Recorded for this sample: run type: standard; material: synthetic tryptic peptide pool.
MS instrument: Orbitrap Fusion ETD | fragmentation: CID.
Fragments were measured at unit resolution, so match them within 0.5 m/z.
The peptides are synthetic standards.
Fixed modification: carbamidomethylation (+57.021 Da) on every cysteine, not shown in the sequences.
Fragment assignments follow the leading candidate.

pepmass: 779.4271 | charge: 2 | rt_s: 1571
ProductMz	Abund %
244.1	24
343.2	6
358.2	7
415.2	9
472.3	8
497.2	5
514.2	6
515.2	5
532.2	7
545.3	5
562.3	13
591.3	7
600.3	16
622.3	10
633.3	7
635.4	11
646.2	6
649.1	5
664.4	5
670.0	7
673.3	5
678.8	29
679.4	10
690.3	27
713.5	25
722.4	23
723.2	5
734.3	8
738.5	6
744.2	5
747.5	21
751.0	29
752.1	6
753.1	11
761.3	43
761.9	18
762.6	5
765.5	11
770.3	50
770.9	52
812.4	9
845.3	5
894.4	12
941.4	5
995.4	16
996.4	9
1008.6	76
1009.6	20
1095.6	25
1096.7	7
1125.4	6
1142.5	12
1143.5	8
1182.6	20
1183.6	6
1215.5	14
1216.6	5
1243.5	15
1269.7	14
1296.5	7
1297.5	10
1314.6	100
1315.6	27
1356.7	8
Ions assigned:
b13 1314.6
y9 1008.6
p-H2O^2+ 770.3
y13^2+ 678.8
b13 M+1 1315.6
y10 1095.6
y6 713.5
y2 244.1
y14^2+ 722.4
y11 1182.6
y9 M+1 1009.6
y5 600.3
y12 1269.7
b12 1215.5
y12^2+ 635.4
b13-NH3 1297.5
y7 812.4
y4 472.3
y13 1356.7
b13-H2O 1296.5
b6-H2O 532.2
y10 M+1 1096.7
b4-H2O 358.2
y13-H2O^2+ 670.0
y11 M+1 1183.6
y3 343.2
b9 845.3
b12 M+1 1216.6
b10-NH3 941.4
Best match: NSSSSSPVVLKEVPK
Confidence: firm
Modified residues: none
Molecular formula: C67H116N18O24
Error: -0.9 ppm
Backbone bonds with an ion: 12 of 14
Neutral mass: 1556.840 Da
Termini: one end was not made by the enzyme